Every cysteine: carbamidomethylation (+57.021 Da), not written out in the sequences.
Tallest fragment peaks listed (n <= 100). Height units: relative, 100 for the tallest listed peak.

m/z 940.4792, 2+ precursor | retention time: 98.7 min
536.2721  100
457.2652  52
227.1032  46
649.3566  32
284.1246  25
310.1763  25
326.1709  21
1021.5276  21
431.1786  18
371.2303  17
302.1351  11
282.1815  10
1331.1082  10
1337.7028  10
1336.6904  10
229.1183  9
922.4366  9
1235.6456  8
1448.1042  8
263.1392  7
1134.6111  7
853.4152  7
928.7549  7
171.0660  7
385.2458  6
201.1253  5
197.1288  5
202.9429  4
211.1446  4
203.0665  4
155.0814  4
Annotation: 201.1253: internal VE-CO, 203.0665: b2, 211.1446: internal LP, 227.1032: internal PE, 229.1183: internal VE, 284.1246: b3-H2O, 302.1351: b3, 310.1763: y2, 371.2303: internal ASVL, 431.1786: b4, 536.2721: y4, 649.3566: y5, 1021.5276: y9, 1134.6111: y10, 1235.6456: y11, 1336.6904: y12, 1337.7028: y12 isotope
Peptide call: DSVELTTLDASVLPEYK (near certain)
Calculated mass: 1878.9462 Da
Precursor error: -1.3 ppm
Intensity explained: 69%
Bond coverage: 10 of 16
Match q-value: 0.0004
Observed mass: 1878.944 Da

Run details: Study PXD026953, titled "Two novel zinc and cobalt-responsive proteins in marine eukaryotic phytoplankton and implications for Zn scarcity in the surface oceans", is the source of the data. Sample conditions: organism: Thalassiosira pseudonana; strain: CCMP1335; material: whole cells; treatment: cobalt added (no zinc); time: log phase; medium: EDTA-buffered trace metal seawater medium. Cleavage enzyme: trypsin. Instrument | Q Exactive.